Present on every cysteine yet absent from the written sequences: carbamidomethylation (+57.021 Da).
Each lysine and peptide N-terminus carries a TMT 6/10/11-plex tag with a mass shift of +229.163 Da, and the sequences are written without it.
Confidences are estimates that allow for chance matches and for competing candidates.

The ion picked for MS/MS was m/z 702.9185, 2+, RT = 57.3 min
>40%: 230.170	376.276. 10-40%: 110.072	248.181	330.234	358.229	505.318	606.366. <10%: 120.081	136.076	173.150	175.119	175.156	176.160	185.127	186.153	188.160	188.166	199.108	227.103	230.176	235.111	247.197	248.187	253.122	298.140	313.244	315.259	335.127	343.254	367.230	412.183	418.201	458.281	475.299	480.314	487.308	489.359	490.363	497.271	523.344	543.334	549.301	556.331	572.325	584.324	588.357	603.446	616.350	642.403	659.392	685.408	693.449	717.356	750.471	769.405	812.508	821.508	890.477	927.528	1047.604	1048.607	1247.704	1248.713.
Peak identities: 120.081 -> immonium F, 230.170 -> cleaved tag, 298.140 -> int PEA, 330.234 -> a1+, 358.229 -> b1+, 367.230 -> y5-NH3++, 376.276 -> y1+, 412.183 -> int PEAGG, 523.344 -> y2+, 556.331 -> a3+, 584.324 -> b3+, 693.449 -> y4+, 750.471 -> y5+, 769.405 -> b6+, 821.508 -> y6+, 1047.604 -> y8+
Likeliest peptide: QPEAGGIFK 99%
Error: +3.3 ppm
Backbone bonds with an ion: 7 of 8
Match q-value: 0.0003
Source protein: Regucalcin (RGN, Q15493)
Organism: Homo sapiens
Observed mass: 1403.822 Da

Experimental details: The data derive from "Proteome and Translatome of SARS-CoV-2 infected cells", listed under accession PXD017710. The sample was prepared from Homo sapiens. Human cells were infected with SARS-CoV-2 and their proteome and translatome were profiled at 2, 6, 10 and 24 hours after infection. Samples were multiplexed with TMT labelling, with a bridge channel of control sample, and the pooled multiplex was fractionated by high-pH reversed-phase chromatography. Conditions of this sample: run type: fraction series; material: cells; fraction: 5. enzyme=trypsin. Fragmentation was carried out by HCD, with Q Exactive HF as the instrument.